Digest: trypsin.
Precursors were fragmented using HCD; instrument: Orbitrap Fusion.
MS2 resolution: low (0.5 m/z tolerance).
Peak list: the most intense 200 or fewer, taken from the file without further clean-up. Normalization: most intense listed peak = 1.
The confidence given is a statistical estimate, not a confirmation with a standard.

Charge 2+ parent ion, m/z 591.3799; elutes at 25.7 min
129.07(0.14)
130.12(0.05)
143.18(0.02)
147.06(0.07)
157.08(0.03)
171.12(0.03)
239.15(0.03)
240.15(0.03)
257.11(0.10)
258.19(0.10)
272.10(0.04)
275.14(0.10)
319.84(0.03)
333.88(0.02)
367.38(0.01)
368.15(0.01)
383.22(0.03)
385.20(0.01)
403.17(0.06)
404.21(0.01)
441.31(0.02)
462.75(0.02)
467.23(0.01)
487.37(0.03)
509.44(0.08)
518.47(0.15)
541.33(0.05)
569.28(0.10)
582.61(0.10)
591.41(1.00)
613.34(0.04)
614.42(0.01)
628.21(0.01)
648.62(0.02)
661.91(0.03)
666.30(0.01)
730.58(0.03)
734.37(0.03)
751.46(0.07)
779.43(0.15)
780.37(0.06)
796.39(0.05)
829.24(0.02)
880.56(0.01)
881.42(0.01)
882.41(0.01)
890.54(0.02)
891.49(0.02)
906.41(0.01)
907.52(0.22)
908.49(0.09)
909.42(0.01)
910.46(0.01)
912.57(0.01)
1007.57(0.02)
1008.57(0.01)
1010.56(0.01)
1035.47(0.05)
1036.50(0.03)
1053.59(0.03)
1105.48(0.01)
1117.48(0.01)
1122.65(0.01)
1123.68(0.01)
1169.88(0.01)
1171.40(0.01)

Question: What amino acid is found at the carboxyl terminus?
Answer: The residue is lysine (K).

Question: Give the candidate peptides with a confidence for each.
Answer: RLLWPIKQK
Assignment confidence: firm

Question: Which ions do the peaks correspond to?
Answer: a1 = 129.07, y1 = 147.06, y2-H2O = 257.11, y2 = 275.14, b3 = 383.22, y3-H2O = 385.20, y3 = 403.17, y3 M+1 = 404.21, b8++ = 518.47, a4 = 541.33, b4 = 569.28, precursor-H2O++ = 582.61, y5 = 613.34, y5 M+1 = 614.42, b5 = 666.30, b6 = 779.43, b6 M+1 = 780.37, b7-NH3 = 890.54, b7 = 907.52, b7 M+1 = 908.49, y7 = 912.57, b8 = 1035.47, b8 M+1 = 1036.50

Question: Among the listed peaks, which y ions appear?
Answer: y1, y2, y3, y5 and y7.

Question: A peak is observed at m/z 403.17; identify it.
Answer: m/z 403.17 is due to y3, that is, the last 3 residues (KQK), charge 1+.